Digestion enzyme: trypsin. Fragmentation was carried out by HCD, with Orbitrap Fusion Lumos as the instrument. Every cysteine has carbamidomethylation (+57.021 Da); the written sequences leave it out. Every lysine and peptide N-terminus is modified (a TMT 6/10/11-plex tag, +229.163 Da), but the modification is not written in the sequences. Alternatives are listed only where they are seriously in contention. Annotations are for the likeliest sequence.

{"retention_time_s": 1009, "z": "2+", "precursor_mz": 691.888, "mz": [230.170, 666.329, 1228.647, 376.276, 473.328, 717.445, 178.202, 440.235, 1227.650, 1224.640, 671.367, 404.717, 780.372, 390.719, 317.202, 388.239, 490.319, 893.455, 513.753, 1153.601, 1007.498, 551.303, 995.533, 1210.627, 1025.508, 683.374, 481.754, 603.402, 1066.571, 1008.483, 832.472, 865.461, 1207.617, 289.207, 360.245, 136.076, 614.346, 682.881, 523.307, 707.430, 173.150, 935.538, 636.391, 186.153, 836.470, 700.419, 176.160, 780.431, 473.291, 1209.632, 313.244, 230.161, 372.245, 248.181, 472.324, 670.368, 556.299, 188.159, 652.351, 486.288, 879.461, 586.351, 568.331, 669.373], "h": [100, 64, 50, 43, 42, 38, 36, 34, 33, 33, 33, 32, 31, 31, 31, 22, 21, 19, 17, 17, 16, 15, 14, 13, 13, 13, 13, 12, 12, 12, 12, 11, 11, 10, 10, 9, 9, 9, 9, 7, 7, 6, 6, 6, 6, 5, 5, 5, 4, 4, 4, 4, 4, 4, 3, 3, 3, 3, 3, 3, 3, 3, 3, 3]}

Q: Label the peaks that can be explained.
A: 230.170 whole tag | 666.329 b(4) | 376.276 y(1) | 717.445 y(4) | 780.372 b(5) | 317.202 b(1) | 388.239 b(2) | 490.319 y(2) | 893.455 b(6) | 1007.498 b(7) | 551.303 b(3) | 995.533 y(6) | 683.374 precursor-NH3 2+ | 603.402 y(3) | 1066.571 y(7) | 832.472 y(5) | 865.461 a(6) | 289.207 a(1) | 360.245 a(2) | 136.076 imm Y | 682.881 precursor-H2O 2+ | 523.307 a(3) | 700.419 y(4)-NH3 | 473.291 y(2)-NH3

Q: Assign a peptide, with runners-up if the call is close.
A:
#1 SAYDNLNK: 99%

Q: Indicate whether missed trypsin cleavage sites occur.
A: No site was missed.